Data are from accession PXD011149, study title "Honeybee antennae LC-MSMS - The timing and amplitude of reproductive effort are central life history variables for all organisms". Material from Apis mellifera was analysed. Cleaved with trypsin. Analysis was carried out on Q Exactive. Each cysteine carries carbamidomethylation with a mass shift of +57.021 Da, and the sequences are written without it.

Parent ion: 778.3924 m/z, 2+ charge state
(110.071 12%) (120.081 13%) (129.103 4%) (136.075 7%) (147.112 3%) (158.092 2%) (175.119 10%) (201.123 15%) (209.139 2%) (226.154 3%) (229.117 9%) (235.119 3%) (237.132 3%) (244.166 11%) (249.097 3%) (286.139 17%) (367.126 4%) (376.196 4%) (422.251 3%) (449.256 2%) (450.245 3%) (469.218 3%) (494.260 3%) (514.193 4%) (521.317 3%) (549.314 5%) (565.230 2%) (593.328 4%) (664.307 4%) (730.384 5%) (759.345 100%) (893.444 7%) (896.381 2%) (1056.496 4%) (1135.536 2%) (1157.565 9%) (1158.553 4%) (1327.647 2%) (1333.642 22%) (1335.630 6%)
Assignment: DLGLTYYHVSYPK (prob. 99%)
Modified residues: none | Elemental formula: C74H106N16O21 | Calculated mass: 1554.7718 Da | Precursor error: -1.0 ppm | Intensity explained: 36% | Backbone bonds with an ion: 10 of 12 | Organism: Apis mellifera | Neutral mass: 1554.770 Da | Stretches of unproven order: D1-L2, S10-Y11
Peaks accounted for:
ion	m/z
y1	147.112
y2	244.166
y4	494.260
y5	593.328
y6	730.384
y7	893.444
y8	1056.496
y9	1157.565
y11	1327.647
b2	229.117
b3	286.139
y1-H2O	129.103
y2-H2O	226.154
a2	201.123
immonium H	110.071
immonium Y	136.075